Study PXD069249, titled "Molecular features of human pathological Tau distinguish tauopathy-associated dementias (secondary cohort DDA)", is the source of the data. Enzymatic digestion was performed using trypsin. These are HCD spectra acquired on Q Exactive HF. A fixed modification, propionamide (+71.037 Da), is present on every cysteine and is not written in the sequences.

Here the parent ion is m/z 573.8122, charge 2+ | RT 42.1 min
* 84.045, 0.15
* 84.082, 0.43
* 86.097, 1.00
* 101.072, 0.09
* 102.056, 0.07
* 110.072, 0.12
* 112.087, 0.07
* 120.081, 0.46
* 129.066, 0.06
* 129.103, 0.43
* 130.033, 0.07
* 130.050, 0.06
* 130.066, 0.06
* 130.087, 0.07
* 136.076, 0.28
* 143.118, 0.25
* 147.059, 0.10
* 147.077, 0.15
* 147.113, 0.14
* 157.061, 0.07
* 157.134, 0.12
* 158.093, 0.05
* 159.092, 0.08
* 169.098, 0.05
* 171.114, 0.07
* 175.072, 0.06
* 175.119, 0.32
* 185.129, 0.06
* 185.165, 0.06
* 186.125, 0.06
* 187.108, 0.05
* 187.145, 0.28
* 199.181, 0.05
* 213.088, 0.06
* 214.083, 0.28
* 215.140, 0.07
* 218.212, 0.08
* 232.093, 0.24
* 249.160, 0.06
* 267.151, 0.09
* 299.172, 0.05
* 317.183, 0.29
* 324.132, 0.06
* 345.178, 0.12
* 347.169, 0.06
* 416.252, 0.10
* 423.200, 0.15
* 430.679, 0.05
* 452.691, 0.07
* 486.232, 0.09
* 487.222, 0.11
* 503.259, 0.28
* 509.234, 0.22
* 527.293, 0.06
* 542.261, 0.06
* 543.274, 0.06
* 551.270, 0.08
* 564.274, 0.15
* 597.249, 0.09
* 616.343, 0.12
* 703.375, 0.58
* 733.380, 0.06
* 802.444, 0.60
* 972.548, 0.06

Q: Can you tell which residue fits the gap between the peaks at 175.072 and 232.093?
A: The two peaks differ by 57.021; this matches glycine (G), residue mass 57.021.

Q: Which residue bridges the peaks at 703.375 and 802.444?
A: The spacing comes out at 99.069. That corresponds to valine (V), residue mass 99.068.

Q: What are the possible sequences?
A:
* SSGIVSLGVGDR (confidence 99%)

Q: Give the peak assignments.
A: y1 175.119, y3 347.169, y5 503.259, y6 616.343, y7 703.375, y8 802.444, y10 972.548, b2 175.072, b3 232.093, b4 345.178, y1-NH3 158.093, y5-NH3 486.232, b2-H2O 157.061, b3-H2O 214.083, a2 147.077, a4 317.183, int. GI-CO 143.118, int. VS-H2O 169.098, int. GI 171.114, int. VS 187.108, Imm-L/I 86.097, Imm-R-NH3 112.087

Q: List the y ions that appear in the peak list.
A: y1, y3, y5, y6, y7, y8 and y10.

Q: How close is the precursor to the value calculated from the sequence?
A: Calculation gives m/z 573.8093, hence an error of +5.1 ppm.